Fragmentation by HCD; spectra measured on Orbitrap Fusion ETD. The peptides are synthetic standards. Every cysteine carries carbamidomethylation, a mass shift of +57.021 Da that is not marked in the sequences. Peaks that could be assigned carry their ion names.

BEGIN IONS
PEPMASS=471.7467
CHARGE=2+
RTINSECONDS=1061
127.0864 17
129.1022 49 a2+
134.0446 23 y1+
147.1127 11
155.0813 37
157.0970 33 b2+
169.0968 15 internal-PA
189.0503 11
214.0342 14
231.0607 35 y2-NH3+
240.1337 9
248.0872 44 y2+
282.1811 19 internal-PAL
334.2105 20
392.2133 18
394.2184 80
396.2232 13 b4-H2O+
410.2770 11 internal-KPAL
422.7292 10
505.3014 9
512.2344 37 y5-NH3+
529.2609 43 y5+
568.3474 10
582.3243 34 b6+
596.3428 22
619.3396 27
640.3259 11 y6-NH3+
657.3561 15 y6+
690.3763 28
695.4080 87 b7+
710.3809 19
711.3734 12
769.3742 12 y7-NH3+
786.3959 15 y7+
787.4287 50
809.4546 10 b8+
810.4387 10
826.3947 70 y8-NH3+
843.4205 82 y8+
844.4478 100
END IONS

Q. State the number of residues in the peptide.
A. 9 amino acid residues.

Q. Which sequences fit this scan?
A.
1. VGEKPALND: 99%

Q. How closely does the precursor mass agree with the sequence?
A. Error in ppm: -3.1 (calculated m/z 471.7482).

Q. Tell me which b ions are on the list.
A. b2, b6, b7 and b8.